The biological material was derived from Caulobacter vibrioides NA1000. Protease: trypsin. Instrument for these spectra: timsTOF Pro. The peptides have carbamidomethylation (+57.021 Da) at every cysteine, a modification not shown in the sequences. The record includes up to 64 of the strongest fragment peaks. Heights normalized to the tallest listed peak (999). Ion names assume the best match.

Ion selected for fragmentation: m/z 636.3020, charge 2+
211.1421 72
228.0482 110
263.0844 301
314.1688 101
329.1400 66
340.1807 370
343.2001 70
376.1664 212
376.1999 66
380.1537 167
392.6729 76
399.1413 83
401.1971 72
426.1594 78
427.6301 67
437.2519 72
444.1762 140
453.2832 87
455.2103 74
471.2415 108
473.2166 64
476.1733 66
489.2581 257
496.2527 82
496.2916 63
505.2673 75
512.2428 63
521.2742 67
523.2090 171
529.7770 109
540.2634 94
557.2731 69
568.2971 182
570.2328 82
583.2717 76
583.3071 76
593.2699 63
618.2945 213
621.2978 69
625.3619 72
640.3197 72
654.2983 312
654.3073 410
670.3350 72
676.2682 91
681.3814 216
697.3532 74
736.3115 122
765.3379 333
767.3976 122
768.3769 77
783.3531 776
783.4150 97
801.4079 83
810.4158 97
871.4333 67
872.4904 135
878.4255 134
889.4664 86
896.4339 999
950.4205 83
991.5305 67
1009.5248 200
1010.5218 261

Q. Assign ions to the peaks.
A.
263.0844,y2
376.1664,y3
489.2581,y4
618.2945,y5
329.1400,b3
444.1762,b4
654.3073,b6
783.3531,b7
896.4339,b8
1009.5248,b9
471.2415,y4-H2O
810.4158,y7-H2O
426.1594,b4-H2O
523.2090,b5-H2O
765.3379,b7-H2O
878.4255,b8-H2O
211.1421,int PI
455.2103,int DPIE
681.3814,int PIELLD

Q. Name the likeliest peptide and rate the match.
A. EAQDPIELLDE
Probability correct: 99%

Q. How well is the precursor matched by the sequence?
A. That is an error of -2.7 ppm, since the calculated m/z is 636.3037.

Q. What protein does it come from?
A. Peptide chain release factor 3 (prfC, A0A0H3C769), residues 146 to 156.

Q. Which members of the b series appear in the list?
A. b3, b4, b6, b7, b8 and b9.

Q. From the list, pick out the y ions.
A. y2, y3, y4 and y5.